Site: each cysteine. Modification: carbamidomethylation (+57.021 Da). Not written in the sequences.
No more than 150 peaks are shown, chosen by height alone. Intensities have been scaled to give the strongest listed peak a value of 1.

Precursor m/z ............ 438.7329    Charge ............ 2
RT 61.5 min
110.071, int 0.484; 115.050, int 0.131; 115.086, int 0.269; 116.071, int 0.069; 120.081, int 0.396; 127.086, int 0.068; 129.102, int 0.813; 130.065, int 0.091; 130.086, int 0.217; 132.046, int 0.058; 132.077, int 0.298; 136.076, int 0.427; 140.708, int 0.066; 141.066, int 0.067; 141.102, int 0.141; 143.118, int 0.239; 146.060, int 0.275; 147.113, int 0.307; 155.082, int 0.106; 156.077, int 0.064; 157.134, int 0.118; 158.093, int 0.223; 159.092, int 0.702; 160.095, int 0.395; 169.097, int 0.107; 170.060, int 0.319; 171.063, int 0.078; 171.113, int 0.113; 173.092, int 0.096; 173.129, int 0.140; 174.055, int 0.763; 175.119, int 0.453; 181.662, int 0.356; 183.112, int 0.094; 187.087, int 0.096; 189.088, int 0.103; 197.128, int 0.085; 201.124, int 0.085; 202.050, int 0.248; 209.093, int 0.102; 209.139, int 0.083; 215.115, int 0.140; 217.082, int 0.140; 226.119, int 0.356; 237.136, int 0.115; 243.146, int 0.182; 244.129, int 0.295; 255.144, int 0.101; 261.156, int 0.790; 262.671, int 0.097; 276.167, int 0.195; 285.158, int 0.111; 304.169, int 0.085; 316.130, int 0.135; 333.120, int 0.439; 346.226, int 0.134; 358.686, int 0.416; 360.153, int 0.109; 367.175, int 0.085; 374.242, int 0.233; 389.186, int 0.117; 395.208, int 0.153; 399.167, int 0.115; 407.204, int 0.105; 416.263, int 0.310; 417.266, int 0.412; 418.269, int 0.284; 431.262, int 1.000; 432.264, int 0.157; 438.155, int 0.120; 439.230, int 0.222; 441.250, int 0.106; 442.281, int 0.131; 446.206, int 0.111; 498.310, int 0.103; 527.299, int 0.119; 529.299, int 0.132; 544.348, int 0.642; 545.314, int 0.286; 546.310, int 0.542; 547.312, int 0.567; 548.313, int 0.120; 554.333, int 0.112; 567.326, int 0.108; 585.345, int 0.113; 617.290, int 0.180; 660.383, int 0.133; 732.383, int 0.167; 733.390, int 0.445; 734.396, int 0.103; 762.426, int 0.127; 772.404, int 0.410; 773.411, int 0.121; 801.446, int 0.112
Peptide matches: {"NW(diox)LGLNK": "probable, 90%"}
PTMs: dioxidation on W2 | Calculated mass: 875.4501 Da | Mass error: +1.3 ppm | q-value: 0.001 | From protein: Malate synthase G (glcB, P9WK17) | Measured neutral mass: 875.451 Da | Residues whose order the peaks leave open: none
What each peak is: [(147.113, "y1 +K"), (261.156, "y2 +N"), (374.242, "y3 +L"), (431.262, "y4 +G"), (544.348, "y5 +L"), (762.426, "y6 +W(diox)"), (333.120, "b2 +NW(diox)"), (446.206, "b3 +L"), (129.102, "y1-H2O"), (130.086, "y1-NH3"), (243.146, "y2-H2O"), (244.129, "y2-NH3"), (285.158, "int GLN"), (389.186, "int W(diox)LG"), (159.092, "W immonium"), (432.264, "y4 M+1")]

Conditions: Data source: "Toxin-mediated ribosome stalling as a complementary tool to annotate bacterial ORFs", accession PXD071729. The sample analysed here came from Mycobacterium tuberculosis H37Rv. Cleavage enzyme: trypsin. MS/MS acquired on Orbitrap Eclipse.